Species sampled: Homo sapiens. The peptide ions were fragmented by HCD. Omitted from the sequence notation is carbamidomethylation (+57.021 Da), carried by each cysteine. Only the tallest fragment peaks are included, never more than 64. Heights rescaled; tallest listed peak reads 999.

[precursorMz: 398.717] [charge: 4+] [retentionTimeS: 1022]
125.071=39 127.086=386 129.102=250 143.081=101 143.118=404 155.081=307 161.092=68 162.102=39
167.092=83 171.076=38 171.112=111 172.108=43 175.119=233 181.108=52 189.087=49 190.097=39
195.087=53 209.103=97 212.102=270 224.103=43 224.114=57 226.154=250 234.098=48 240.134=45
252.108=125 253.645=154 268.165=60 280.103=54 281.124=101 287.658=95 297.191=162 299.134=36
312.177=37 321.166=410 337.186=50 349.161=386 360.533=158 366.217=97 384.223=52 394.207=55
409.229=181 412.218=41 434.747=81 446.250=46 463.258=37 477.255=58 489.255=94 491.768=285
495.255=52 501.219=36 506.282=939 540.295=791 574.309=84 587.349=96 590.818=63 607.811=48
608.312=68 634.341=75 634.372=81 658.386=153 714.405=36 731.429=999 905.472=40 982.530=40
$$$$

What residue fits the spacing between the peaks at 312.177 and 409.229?
The spacing comes out at 97.052. That corresponds to proline (P), residue mass 97.053.

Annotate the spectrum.
ion	m/z
y1+	175.119
y2+	312.177
y3+	409.229
y4+	506.282
y4++	253.645
y5+	634.372
y6+	731.429
y6++	366.217
y7++	434.747
y8++	463.258
y9+	982.530
y9++	491.768
y10++	540.295
y10+++	360.533
y11++	590.818
y12++	634.341
b2+	155.081
b3+	212.102
b5+	412.218
y4-NH3+	489.255
y6-NH3+	714.405
b6-H2O+	495.255
a2+	127.086
a5+	384.223
int. GL-CO	143.118
int. ST-CO	161.092
int. GH-CO	167.092
int. ST-H2O	171.076
int. GL	171.112
int. ST	189.087
int. GH	195.087
int. PK	226.154
int. GGH	252.108
int. PGL	268.165
int. PGGH	349.161
int. PGGHPK	574.309

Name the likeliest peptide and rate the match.
GPGLSTPGGHPKPPHR, 99%

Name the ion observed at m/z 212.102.
The ion observed at m/z 212.102 is b3+. It represents the first 3 residues (GPG), charge 1+.